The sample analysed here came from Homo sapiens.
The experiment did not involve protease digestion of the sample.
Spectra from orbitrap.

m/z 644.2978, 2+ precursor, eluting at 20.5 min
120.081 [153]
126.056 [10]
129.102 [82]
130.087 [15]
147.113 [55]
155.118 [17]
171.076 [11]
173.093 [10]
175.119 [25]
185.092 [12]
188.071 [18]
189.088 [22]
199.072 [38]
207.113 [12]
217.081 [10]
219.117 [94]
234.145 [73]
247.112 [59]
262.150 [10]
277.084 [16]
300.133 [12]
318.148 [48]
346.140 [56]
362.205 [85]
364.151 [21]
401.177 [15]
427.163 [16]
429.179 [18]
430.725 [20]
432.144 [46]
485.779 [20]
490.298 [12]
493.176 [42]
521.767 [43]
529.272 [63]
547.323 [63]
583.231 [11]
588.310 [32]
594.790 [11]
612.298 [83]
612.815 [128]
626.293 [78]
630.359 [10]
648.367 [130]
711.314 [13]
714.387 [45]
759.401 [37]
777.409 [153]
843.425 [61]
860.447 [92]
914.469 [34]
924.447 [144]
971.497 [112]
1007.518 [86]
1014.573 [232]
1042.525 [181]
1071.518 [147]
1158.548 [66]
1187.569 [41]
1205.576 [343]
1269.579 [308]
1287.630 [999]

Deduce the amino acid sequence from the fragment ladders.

The precursor has m/z 644.2978 and charge 2+, which gives a neutral mass of 1286.581 Da.

From the C-terminus, the y series, with water plus one proton (19.018) as its origin:
y1 147.113: +128.095 = K
y2 234.145: +87.032 = S
y 362.205: +128.060 = possibly Q, or A + G
y 490.298: +128.093 = K
y 547.323: +57.025 = G
y 648.367: +101.044 = T
y 777.409: +129.042 = E
y 924.447: +147.038 = M(+15.99)
y 1071.518: +147.071 = F
y 1158.548: +87.030 = S
Remainder from the last y ion to MH+: 129.04 = E

In the b series, reading runs from the N-terminus and begins at a proton (1.007):
b2 217.081: +216.074 = possibly C + L/I, or D + T, or E + S
b3 364.151: +147.070 = F

These steps get as far as ESFM[+15.9949]ETGK[128.060]SK, leaving the gaps open.

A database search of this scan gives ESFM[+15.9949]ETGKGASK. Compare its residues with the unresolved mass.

Gap 128.060 -> GA (128.059)
Total: 1286.581 Da calculated, 1286.581 Da from the precursor.

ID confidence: secure, 99%
Matched peaks:
| m/z | ion |
|---|---|
| 120.081 | imm F |
| 777.409 | y8 |
| 1071.518 | y10 |
| 924.447 | y9 |
| 648.367 | y7 |
| 860.447 | y9-CH4SO |
| 1007.518 | y10-CH4SO |
| 362.205 | y4 |
| 612.298 | prec-CH4SO^2 |
| 129.102 | y1-H2O |
| 234.145 | y2 |
| 1158.548 | y11 |
| 547.323 | y6 |
| 346.140 | b3-H2O |
| 147.113 | y1 |
| 493.176 | b4-H2O |
| 199.072 | b2-H2O |
| 759.401 | y8-H2O |
| 189.088 | a2 |
| 364.151 | b3 |
| 130.087 | y1-NH3 |
| 490.298 | y5 |
| 217.081 | b2 |
| 630.359 | y7-H2O |